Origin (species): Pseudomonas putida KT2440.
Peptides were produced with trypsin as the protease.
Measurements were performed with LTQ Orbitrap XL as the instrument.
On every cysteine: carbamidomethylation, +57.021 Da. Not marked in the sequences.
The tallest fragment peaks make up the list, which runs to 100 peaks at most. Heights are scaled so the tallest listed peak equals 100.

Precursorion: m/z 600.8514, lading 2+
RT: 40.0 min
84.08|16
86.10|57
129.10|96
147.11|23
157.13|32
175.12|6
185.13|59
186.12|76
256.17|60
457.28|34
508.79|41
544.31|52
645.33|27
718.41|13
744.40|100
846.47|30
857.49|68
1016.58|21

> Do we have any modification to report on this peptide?
No, none.

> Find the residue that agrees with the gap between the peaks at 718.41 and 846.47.
Observed 128.06, residue mass 128.06, matched to glutamine (Q).

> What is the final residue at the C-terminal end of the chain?
Lysine, i.e. K.

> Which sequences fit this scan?
IAAVQKESNLK, almost certain

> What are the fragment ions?
imm K-NH3 (84.08); imm L/I (86.10); y1-H2O+ (129.10); y1+ (147.11); a2+ (157.13); b2+ (185.13); b3+ (256.17); y9++ (508.79); y10++ (544.31); y6+ (718.41); y7+ (846.47); y9+ (1016.58)
Further peaks fit a co-eluting peptide: SAGKIVAEQAAR (2+, m/z 600.84): y1+ (175.12); b5+ (457.28); y6+ (645.33); y7+ (744.40); y8+ (857.49)